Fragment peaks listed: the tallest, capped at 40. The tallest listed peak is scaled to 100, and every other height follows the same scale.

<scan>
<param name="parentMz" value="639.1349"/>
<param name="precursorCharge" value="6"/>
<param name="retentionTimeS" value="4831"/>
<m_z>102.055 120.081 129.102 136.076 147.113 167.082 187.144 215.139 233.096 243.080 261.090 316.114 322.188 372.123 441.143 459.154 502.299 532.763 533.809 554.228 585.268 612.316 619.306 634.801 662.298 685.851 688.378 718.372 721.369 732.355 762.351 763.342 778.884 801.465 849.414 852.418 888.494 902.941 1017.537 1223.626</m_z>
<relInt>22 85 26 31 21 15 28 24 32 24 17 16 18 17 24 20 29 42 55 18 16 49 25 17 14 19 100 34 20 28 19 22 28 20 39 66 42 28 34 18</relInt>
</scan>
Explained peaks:
322.188,y2
762.351,y6
585.268,b10^2
634.801,b11^2
102.055,a1
120.081,Imm-F
136.076,Imm-Y
Shortlist:
  EGLKHVTEDC[+57.0215]VFIYC[+57.0215]QVGDKPYWKDPNNDFR [low, 60%]
Measured neutral mass: 3828.766 Da
Looks chimeric with: EDALMVELDSR (2+), giving b3 316.114, y5 619.306, y6 718.372, y7 849.414

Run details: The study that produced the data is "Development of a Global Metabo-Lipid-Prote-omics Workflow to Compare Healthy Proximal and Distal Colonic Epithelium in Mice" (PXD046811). The material is from Mus musculus. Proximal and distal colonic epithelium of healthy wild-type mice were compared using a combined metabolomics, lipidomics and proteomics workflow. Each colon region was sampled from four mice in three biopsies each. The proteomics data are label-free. Recorded for this sample: genotype: wild type; health: healthy. The enzyme used for digestion was trypsin. Instrument = Q Exactive HF-X; fragmentation = HCD.